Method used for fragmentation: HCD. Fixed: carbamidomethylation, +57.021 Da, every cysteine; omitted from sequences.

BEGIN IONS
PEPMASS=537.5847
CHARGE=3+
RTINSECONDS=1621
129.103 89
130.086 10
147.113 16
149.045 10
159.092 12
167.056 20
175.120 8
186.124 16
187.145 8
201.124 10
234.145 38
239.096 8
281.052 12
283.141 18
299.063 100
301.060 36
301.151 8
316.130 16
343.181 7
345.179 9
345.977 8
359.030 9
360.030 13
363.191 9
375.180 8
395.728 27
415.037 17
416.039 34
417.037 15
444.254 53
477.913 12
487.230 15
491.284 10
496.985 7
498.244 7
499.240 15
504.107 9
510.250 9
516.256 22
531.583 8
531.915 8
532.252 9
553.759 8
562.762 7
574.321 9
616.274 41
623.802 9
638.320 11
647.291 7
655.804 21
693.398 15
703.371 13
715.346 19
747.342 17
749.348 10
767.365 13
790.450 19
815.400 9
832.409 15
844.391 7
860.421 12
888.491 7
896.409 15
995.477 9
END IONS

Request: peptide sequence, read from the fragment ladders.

Neutral mass 1609.732 Da (precursor m/z 537.5847, 3+).

y series from the C-terminal end, starting value H2O + H+ (19.018):
y1 147.113: +128.095 = K
y2 234.145: +87.032 = S
y3 363.191: +129.046 = E
y4 491.284: +128.093 = K
y5 638.320: +147.036 = M(+15.99)
y6 767.365: +129.045 = E
y7 896.409: +129.044 = E
y8 995.477: +99.068 = V
Whole peptide (MH+) minus the last y ion: 615.26 = an unread stretch

Stepping through the b ions from the N-terminus, beginning from a proton (1.007):
b ion 301.151: +300.144 = an unread stretch
b ion 487.230: +186.079 = W
b ion 616.274: +129.044 = E
b ion 715.346: +99.072 = V
b ion 844.391: +129.045 = E

Combined: [300.144 Da]WEVEEM[+15.9949]KESK. These steps give only the mass of each gap.

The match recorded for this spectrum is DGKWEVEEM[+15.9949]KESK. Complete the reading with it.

300.144: DGK, 300.143 by calculation
Calculated mass 1609.729 Da; observed 1609.732 Da.

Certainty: 0.99
Peak labels:
147.113,y1 +K
234.145,y2 +S
363.191,y3 +E
491.284,y4 +K
638.320,y5 +M[+15.9949]
767.365,y6 +E
896.409,y7 +E
995.477,y8 +V
498.244,y8++
562.762,y9++ +E
655.804,y10++ +W
499.240,y12+++ +GK
301.151,b3 +DGK
487.230,b4 +W
616.274,b5 +E
715.346,b6 +V
844.391,b7 +E
129.103,y1-H2O
130.086,y1-NH3
345.179,y3-H2O
574.321,y5-CH4SO
749.348,y6-H2O
375.180,y6-H2O++
832.409,y7-CH4SO
553.759,y9-H2O++
623.802,y10-CH4SO++
647.291,y10-NH3++
283.141,b3-H2O
516.256,precursor-CH4SO+++
531.583,precursor-H2O+++
531.915,precursor-NH3+++
159.092,immonium W
532.252,precursor-NH3+++ isotope